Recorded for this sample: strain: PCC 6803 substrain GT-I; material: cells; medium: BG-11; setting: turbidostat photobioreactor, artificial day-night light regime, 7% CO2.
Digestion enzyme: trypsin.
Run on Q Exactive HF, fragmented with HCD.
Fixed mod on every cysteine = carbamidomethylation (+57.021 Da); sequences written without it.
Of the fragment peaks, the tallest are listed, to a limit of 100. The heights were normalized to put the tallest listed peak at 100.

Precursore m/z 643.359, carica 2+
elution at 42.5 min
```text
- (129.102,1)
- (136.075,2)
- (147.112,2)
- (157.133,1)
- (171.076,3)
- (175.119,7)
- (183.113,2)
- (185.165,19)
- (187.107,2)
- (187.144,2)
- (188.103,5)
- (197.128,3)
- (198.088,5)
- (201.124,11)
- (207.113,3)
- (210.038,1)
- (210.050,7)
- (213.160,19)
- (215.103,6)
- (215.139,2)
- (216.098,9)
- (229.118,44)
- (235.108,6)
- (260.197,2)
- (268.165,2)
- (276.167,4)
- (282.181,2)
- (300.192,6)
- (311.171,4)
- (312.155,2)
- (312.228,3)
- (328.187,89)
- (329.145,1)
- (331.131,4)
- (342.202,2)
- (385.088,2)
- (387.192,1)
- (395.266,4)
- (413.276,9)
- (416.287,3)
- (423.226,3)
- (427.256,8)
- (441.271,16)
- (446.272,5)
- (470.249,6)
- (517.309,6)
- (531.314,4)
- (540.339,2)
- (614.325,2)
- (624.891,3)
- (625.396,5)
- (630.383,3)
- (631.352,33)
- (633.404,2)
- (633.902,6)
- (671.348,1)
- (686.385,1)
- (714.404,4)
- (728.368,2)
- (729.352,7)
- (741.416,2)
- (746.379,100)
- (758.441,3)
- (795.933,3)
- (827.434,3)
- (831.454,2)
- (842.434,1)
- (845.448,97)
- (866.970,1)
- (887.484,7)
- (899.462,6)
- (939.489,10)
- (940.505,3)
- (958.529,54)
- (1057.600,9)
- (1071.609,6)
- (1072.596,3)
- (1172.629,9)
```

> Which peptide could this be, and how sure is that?
(+42.01)-ATIAEINDKLR [0.95]

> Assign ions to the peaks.
y1 175.12 | a2 187.11 | b2 215.10 | a3 300.19 | b3 328.19 | int(IAEI) 427.26 | y6-NH3 741.42 | y6 758.44 | y7 887.48 | y8-H2O 940.51 | y8 958.53 | y9 1071.61

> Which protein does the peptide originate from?
Slr0689 protein (slr0689, P72961), residues 2 to 12.

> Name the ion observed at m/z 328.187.
What appears at m/z 328.187 is b3, namely the first 3 residues (ATI), charge 1+.

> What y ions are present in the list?
y1, y6, y7, y8 and y9.

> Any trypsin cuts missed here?
1 missed, following K9.